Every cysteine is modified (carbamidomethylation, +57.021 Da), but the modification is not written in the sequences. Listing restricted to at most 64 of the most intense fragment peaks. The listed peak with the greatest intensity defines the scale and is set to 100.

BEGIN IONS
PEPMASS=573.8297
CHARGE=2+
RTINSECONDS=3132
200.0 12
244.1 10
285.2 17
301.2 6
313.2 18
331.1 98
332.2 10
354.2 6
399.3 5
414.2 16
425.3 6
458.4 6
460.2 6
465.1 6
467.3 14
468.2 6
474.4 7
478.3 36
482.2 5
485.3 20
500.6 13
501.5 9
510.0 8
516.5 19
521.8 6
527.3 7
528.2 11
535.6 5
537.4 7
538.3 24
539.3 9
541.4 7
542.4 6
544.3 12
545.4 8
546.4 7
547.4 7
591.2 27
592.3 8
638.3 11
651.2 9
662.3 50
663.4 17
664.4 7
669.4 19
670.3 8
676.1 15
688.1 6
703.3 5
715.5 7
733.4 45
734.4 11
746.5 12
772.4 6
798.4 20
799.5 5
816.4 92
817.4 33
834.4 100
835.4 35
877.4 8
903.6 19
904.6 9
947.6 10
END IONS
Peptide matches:
* GAAITAAIFSPK	99%
Elemental formula: C53H87N13O15
Calculated monoisotopic mass: 1145.6445 Da
Precursor error: +0.3 ppm
Share of listed intensity explained: 76%
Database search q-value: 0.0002
Observed mass: 1145.645 Da
Stretches of unproven order: G1-A2, P11-K12
Ion assignments: 200.0 is b3, 244.1 is y2, 285.2 is a4, 313.2 is b4, 331.1 is y3, 414.2 is b5, 460.2 is y4-H2O, 467.3 is b6-H2O, 468.2 is b6-H2O M+1, 474.4 is y9(2+), 478.3 is y4, 485.3 is b6, 510.0 is y10(2+), 538.3 is b7-H2O, 539.3 is b7-H2O M+1, 591.2 is y5, 592.3 is y5 M+1, 662.3 is y6, 663.4 is y6 M+1, 669.4 is b8, 670.3 is b8 M+1, 715.5 is y7-H2O, 733.4 is y7, 734.4 is y7 M+1, 798.4 is b9-H2O, 799.5 is b9-H2O M+1, 816.4 is b9, 817.4 is b9 M+1, 834.4 is y8, 835.4 is y8 M+1, 903.6 is b10, 904.6 is b10 M+1, 947.6 is y9

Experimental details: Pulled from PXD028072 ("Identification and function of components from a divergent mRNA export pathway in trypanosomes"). The sample was taken from Trypanosoma cruzi Dm28c. Sample details: strain: Dm28c; genotype: wild type. Digestion enzyme: trypsin. Instrument used: LTQ Orbitrap XL ETD. Low-resolution MS/MS; allow 0.5 m/z on fragment masses.